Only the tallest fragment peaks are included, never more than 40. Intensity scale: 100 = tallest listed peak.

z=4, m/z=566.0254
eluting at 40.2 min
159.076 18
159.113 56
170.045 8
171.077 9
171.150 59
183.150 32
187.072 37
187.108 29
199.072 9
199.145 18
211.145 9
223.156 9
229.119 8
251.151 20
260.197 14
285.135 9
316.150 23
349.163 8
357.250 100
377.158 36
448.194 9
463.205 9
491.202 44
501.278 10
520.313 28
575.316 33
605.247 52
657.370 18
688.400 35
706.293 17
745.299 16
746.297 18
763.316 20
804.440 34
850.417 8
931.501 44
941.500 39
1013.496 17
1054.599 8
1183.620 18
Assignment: [-17.0265]-QQHNNTGESVELHFHYPIK - very high
PTMs: cyclisation to pyroglutamate on the N-terminus
Formula: C101H145N29O31
Calculated mass: 2260.0661 Da
Explained intensity: 74%
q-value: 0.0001
Observed mass: 2260.072 Da
Stretches of unproven order: Q1-H3, E8-V10, I18-K19
Peak assignments: 357.250 is y3; 159.113 is internal SV-CO; 605.247 is b5; 491.202 is b4; 941.500 is y7; 187.072 is internal GE; 377.158 is b3; 804.440 is y6; 183.150 is internal PI-CO; 187.108 is internal SV; 520.313 is y4; 316.150 is internal ESV; 763.316 is b7; 251.151 is internal LH; 746.297 is b7-NH3; 1183.620 is y9; 657.370 is y5; 159.076 is internal TG; 706.293 is b6; 745.299 is b7-H2O; 260.197 is y2; 285.135 is internal HF; 463.205 is a4; 223.156 is internal LH-CO; 211.145 is internal PI; 229.119 is internal VE; 349.163 is a3; 1054.599 is y8

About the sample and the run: The sample: organism: Helicobacter pylori. Proteolytic enzyme: trypsin.